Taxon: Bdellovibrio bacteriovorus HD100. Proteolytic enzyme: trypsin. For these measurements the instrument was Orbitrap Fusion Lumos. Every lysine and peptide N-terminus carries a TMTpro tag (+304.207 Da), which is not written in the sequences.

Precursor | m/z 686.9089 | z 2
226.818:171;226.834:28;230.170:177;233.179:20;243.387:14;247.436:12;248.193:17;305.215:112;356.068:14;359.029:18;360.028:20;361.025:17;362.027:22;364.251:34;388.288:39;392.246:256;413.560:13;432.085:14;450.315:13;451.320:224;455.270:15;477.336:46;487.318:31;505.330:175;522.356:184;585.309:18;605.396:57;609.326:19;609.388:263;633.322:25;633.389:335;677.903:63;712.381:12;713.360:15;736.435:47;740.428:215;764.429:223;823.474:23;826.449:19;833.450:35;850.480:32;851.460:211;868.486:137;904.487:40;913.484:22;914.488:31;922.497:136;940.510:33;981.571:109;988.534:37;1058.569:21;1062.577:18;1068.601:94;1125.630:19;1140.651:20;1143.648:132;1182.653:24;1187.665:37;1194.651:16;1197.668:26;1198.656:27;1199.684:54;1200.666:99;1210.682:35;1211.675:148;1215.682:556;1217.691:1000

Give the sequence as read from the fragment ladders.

A precursor at m/z 686.9089 with charge 2+ means a neutral mass of 1371.803 Da.

y ions: C-terminus first, starting mass water plus a proton (19.018):
y1 451.320: +432.302 = K(+304.21)
y2 522.356: +71.036 = A
y3 609.388: +87.032 = S
y4 740.428: +131.040 = M
y5 868.486: +128.058 = Q
y6 981.571: +113.085 = L/I
From the last y ion to the intact peptide (MH+): 391.24 = S with the terminal +304.21

b ions in order from the N-terminus, measured from a proton (1.007):
b1 392.246: +391.239 = S with the terminal +304.21
b2 505.330: +113.084 = L/I
b3 633.389: +128.059 = Q
b4 764.429: +131.040 = M
b5 851.460: +87.031 = S
b6 922.497: +71.037 = A
Whole peptide (MH+, less water) minus the last b ion: 432.30 = K(+304.21)

Matched to SLQMSAK, 1371.804 Da calc. The steps do not tell L from I, so the letters chosen there are not shown by the ladders.

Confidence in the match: firm, 99%
Peak annotations: 451.320 y1, 522.356 y2, 609.388 y3, 740.428 y4, 868.486 y5, 981.571 y6, 392.246 b1, 505.330 b2, 633.389 b3, 764.429 b4, 851.460 b5, 922.497 b6, 850.480 y5-H2O, 487.318 b2-H2O, 833.450 b5-H2O, 904.487 b6-H2O, 364.251 a1, 477.336 a2, 605.396 a3, 736.435 a4, 677.903 p-H2O^2+, 305.215 cleaved tag